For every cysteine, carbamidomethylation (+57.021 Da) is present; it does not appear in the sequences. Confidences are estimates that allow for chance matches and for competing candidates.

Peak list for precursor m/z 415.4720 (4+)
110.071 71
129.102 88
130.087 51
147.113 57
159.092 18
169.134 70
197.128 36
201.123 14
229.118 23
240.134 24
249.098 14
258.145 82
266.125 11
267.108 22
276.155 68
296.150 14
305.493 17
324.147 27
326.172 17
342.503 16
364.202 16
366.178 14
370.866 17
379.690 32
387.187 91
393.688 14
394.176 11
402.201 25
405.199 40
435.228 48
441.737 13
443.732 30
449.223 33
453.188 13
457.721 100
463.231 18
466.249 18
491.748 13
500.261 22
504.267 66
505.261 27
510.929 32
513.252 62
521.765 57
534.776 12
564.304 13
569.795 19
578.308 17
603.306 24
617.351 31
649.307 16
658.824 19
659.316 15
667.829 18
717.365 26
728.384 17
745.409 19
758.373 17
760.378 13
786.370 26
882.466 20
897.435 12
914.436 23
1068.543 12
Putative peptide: KPVEHWHQLVEEK (confidence 99%)
PTMs: none
Formula: C76H115N21O21
Monoisotopic mass: 1657.8576 Da
Precursor error: +0.8 ppm
Cleavages seen: 12 of 12
Order not shown by the fragments: none
Peak labels: 110.07 H immonium | 129.10 y1-H2O | 130.09 y1-NH3 | 147.11 y1 | 159.09 W immonium | 169.13 int(PV-CO) | 197.13 int(PV) | 201.12 int(VE-CO) | 229.12 int(VE) | 249.10 int(EH-H2O) | 258.15 y2-H2O | 266.13 int(HQ) | 267.11 int(EH) | 276.16 y2 | 296.15 int(HW-CO) | 305.49 b7+++ | 324.15 int(HW) | 326.17 int(PVE) | 364.20 y6-H2O++ | 366.18 int(VEH) | 387.19 y3-H2O | 405.20 y3 | 441.74 y7++ | 449.22 b7-NH3++ | 453.19 int(EHW) | 463.23 int(PVEH) | 504.27 y4 | 510.93 y12+++ | 513.25 b8-NH3++ | 521.77 b8++ | 534.78 y8++ | 569.80 b9-NH3++ | 578.31 b9++ | 603.31 y9++ | 617.35 y5 | 649.31 int(PVEHW) | 658.82 y10-H2O++ | 659.32 y10-NH3++ | 667.83 y10++ | 717.37 y11++ | 728.38 y6-NH3 | 745.41 y6 | 760.38 b6-NH3 | 786.37 int(PVEHWH) | 882.47 y7 | 897.44 b7-NH3 | 1068.54 y8

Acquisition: MS2 fragmentation method: HCD. The sample consists of synthetic peptides.